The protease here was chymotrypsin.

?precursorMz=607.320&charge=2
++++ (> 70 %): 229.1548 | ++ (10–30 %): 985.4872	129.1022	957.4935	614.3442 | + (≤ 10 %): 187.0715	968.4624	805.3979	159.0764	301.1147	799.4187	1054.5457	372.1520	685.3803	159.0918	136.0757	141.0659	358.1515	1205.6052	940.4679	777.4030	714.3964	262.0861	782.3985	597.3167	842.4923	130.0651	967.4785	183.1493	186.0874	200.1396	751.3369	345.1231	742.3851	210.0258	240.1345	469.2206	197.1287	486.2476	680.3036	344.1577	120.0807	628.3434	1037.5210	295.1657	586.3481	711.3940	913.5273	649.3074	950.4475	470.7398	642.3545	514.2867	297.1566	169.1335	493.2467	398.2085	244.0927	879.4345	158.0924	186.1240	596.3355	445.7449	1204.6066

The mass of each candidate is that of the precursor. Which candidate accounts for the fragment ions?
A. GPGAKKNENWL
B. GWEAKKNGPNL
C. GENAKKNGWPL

Option C, GENAKKNGWPL. Matched b and y ions: 0 for A, 1 for B and 12 for C.

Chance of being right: 99%
Annotation: y2 = 229.15; b9 = 985.49; a9 = 957.49; b2 = 187.07; b9-NH3 = 968.46; a2 = 159.08; b3 = 301.11; b4 = 372.15; immonium W = 159.09; int(NGW) = 358.15; y6 = 714.40; y7 = 842.49; b9-H2O = 967.48; int(NA) = 186.09; int(AK) = 200.14; b7 = 742.39; int(KNGW) = 486.25; a4 = 344.16; b6 = 628.34; y8 = 913.53; y9^2 = 514.29; b9^2 = 493.25; int(EN) = 244.09; int(NA-CO) = 158.09